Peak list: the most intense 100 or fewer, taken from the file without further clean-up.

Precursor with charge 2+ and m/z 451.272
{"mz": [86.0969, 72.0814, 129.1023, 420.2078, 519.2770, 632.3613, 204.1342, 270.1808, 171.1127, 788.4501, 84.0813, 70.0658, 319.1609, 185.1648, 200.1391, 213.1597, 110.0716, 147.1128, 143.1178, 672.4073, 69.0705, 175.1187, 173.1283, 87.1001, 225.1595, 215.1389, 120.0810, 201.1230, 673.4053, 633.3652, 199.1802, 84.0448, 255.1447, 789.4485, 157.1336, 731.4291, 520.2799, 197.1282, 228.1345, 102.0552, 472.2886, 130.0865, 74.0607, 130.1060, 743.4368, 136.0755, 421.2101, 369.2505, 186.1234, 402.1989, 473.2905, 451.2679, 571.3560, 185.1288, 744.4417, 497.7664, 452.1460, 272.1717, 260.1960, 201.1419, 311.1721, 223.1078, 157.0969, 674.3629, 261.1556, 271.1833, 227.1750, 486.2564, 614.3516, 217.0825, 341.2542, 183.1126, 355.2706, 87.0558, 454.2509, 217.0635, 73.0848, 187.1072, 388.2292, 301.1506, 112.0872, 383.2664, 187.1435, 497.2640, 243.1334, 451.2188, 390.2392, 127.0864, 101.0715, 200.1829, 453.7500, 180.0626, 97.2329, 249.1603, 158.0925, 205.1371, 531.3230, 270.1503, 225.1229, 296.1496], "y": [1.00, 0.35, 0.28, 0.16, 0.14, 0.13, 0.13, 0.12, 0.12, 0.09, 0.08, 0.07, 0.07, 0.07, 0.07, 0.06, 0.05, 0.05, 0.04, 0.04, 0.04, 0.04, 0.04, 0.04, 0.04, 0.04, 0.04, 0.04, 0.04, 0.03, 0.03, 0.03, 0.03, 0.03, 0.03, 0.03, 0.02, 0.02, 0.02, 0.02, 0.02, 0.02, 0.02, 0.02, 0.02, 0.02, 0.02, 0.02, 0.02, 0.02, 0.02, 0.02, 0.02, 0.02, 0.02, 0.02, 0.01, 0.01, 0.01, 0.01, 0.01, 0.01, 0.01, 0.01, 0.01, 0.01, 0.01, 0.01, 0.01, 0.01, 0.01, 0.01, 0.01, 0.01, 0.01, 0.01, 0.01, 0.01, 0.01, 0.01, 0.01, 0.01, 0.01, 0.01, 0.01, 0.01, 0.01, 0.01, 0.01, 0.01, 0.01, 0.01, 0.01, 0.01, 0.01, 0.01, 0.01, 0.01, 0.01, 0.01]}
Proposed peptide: IGVLVTDGK (confident, 99%)
Monoisotopic mass: 900.5280 Da
Observed mass: 900.529 Da
Ions assigned:
immonium V	72.08
immonium V M+1	73.08
immonium T	74.06
immonium K-NH3	84.08
immonium L/I	86.10
immonium L/I M+1	87.10
y1-H2O	129.10
y1-NH3	130.09
y1-H2O M+1	130.11
a2	143.12
y1	147.11
int(GV)	157.10
b2	171.11
int(VT-CO)	173.13
int(VT-H2O)	183.11
int(VL-CO)	185.16
y2-H2O	186.12
y2-NH3	187.11
int(VT)	201.12
y2	204.13
y2 M+1	205.14
int(VL)	213.16
int(TD)	217.08
b3	270.18
b3 M+1	271.18
y3-H2O	301.15
y3	319.16
a4	355.27
int(GVLV)	369.25
b4	383.27
y4-H2O	402.20
y4	420.21
y4 M+1	421.21
prec²⁺	451.27
y5	519.28
y5 M+1	520.28
y6-H2O	614.35
y6	632.36
y6 M+1	633.37
y7	731.43
y8	788.45
y8 M+1	789.45

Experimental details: Sample: Danio rerio. Recorded for this sample: material: whole brain homogenate. Peptides were generated by digestion with trypsin. For these measurements the instrument was Q Exactive.